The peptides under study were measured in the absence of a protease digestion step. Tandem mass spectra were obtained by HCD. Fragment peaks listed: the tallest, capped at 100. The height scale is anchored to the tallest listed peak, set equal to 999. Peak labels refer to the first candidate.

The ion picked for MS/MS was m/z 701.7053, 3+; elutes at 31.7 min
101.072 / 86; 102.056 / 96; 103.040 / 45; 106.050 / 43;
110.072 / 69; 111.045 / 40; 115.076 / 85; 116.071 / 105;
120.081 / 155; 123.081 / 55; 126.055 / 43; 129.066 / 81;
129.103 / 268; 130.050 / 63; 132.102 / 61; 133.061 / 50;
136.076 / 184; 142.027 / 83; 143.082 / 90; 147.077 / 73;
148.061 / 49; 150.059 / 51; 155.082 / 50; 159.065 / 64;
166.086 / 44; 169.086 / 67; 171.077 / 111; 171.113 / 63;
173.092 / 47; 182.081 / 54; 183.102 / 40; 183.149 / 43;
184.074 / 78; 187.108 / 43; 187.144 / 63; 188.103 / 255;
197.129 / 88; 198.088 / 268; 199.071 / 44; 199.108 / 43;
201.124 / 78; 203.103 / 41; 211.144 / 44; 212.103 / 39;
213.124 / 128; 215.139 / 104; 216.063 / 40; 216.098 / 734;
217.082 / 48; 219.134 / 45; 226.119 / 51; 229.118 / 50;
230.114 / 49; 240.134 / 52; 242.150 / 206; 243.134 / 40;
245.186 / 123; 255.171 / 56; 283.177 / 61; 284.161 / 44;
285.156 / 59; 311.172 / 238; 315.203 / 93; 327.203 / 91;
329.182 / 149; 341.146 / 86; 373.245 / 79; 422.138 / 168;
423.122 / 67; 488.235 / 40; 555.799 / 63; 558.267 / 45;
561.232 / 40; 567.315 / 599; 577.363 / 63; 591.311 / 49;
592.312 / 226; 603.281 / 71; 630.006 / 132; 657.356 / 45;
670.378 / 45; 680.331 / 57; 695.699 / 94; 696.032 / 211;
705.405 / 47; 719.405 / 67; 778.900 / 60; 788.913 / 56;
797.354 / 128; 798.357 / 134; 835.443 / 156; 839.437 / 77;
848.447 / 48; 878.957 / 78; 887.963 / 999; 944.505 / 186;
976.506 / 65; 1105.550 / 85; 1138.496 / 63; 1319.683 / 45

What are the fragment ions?
101.072 [immonium Q], 102.056 [immonium E], 106.050 [y1], 188.103 [a2], 198.088 [b2-H2O], 199.071 [b2-NH3], 201.124 [y2-H2O], 216.098 [b2], 219.134 [y2], 311.172 [b3-H2O], 327.203 [internal PTK], 329.182 [b3], 591.311 [y5], 592.312 [y15+++], 630.006 [y16+++], 670.378 [internal PTKETI], 695.699 [parent-H2O+++], 696.032 [parent-NH3+++], 719.405 [y6], 788.913 [y13++], 839.437 [y14++], 848.447 [y7], 878.957 [y15-H2O++], 887.963 [y15++], 944.505 [y16++], 976.506 [y8], 1105.550 [y9], 1319.683 [y11]

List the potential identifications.
NTLPTKETIEQEKRSEIS
Estimated confidence: confident
Other candidates: none close